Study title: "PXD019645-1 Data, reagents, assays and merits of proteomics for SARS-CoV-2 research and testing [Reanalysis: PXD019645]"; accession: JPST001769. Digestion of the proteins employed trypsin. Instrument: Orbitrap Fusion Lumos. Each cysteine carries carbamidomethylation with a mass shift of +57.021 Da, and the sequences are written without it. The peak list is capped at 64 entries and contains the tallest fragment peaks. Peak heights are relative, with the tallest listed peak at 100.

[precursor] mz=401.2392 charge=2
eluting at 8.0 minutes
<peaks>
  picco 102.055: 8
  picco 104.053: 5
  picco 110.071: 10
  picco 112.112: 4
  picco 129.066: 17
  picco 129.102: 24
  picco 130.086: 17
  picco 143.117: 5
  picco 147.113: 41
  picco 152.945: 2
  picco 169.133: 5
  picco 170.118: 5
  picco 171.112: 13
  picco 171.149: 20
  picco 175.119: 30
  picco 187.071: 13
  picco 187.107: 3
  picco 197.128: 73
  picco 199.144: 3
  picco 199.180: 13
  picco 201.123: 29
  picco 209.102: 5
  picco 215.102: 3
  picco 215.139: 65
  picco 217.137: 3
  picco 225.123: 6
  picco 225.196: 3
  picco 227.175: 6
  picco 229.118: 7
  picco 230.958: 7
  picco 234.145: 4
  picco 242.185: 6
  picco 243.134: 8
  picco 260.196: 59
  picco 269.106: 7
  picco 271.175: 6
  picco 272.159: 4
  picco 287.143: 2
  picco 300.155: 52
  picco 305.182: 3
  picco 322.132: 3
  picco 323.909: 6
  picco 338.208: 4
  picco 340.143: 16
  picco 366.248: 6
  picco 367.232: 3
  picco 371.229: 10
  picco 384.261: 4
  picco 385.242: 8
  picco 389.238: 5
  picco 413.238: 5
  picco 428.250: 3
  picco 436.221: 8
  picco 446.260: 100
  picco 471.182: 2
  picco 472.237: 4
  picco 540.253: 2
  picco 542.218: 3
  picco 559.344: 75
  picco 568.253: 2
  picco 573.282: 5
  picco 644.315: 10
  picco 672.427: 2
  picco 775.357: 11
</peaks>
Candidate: EILGEIK
Probability correct: 0.85
Competing matches: ELLGEIK [0.15]
Modifications: none; Theoretical neutral mass: 800.4644 Da; Precursor mass error: -0.7 ppm; Explained intensity: 61%; Bond coverage: 6 of 6; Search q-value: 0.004; Measured neutral mass: 800.464 Da
Fragment annotation, taking the likeliest candidate:
* 102.055 = a1
* 129.102 = y1-H2O
* 130.086 = y1-NH3
* 143.117 = internal LG-CO
* 147.113 = y1
* 171.112 = internal LG
* 187.071 = internal GE
* 199.180 = internal IL-CO
* 215.139 = a2
* 225.123 = b2-H2O
* 227.175 = internal IL
* 242.185 = y2-H2O
* 243.134 = b2
* 260.196 = y2
* 300.155 = internal LGE
* 338.208 = b3-H2O
* 371.229 = y3-H2O
* 385.242 = a4
* 389.238 = y3
* 413.238 = b4
* 428.250 = y4-H2O
* 446.260 = y4
* 559.344 = y5
* 672.427 = y6